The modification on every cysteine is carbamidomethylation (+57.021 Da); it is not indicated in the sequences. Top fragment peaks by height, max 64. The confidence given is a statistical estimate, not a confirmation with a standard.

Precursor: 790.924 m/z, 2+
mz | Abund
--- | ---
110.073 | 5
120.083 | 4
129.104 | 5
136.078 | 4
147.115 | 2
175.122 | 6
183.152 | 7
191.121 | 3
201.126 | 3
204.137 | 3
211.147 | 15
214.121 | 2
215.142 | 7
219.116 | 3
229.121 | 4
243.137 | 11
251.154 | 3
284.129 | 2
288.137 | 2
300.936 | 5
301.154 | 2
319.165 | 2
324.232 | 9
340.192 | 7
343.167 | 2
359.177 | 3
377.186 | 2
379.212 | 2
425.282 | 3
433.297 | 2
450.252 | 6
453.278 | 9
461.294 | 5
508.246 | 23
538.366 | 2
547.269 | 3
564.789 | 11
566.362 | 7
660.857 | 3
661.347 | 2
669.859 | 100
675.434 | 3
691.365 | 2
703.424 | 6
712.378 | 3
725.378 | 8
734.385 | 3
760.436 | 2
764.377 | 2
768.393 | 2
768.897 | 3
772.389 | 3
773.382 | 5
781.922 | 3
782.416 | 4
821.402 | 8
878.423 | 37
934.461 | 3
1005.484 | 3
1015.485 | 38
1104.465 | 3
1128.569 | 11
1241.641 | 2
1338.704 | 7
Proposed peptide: IEPLLHGGGQEAGFR (99%)
Modifications: none
Molecular formula: C70H109N21O21
Matched intensity: 80%
Bond coverage: 11 of 14
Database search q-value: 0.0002
Neutral mass: 1579.833 Da
Peaks accounted for: y(13)(2+) at 669.859 | y(10) at 1015.485 | y(9) at 878.423 | y(10)(2+) at 508.246 | internal-PL at 211.147 | b(2) at 243.137 | y(11)(2+) at 564.789 | y(11) at 1128.569 | internal-PLL at 324.232 | b(4) at 453.278 | y(8) at 821.402 | y(14)-H2O(2+) at 725.378 | a(2) at 215.142 | internal-PL-CO at 183.152 | b(3) at 340.192 | y(13) at 1338.704 | b(5) at 566.362 | b(6) at 703.424 | y(1) at 175.122 | y(4) at 450.252 | internal-PLLH at 461.294 | imm. H at 110.073 | prec-NH3(2+) at 782.416 | imm. F at 120.083 | prec-H2O(2+) at 781.922 | y(14)(2+) at 734.385 | a(4) at 425.282 | internal-LH at 251.154 | y(13)-H2O(2+) at 660.857 | y(13)-NH3(2+) at 661.347 | a(5) at 538.366 | y(7) at 764.377 | y(3) at 379.212

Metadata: Recorded for this sample: material: bacterial cells; medium: meat simulation medium; time: exponential growth phase. The peptides come from proteins digested with trypsin. Acquired on Q Exactive HF-X with HCD.